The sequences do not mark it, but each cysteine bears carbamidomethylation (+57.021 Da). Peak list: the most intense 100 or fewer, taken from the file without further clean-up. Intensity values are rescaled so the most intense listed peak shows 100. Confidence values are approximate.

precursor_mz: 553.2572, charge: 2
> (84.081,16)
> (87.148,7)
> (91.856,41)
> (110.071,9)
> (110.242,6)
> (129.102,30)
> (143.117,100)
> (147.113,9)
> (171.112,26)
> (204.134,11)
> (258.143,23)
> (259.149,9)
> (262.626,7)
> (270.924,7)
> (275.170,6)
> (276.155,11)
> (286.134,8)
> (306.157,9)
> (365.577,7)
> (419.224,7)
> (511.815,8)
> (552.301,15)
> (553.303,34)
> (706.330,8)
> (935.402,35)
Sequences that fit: {"AVDNDTAGSAGK": "99%"}
Modifications: none; Formula: C43H72N14O20; Share of listed intensity explained: 64%; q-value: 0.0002; Protein: Increased sodium tolerance protein 2 (IST2, P38250); Taxon: Saccharomyces cerevisiae
Peak identities: 147.113 (y1) | 204.134 (y2) | 275.170 (y3) | 419.224 (y5) | 706.330 (y8) | 935.402 (y10) | 171.112 (b2) | 286.134 (b3) | 129.102 (y1-H2O) | 143.117 (a2) | 258.143 (a3) | 84.081 (imm K-NH3) | 259.149 (a3 13C)

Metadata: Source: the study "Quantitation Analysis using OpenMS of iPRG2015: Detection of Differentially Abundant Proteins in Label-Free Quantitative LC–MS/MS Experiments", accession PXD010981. Origin (species): Saccharomyces cerevisiae. Sample conditions: strain: S288c (ATCC 204508); material: tryptic digest of whole cells with spiked-in protein digests; spike-in mixture: sample 1. The digest was prepared with trypsin. Spectra were acquired by HCD fragmentation; the instrument was Q Exactive.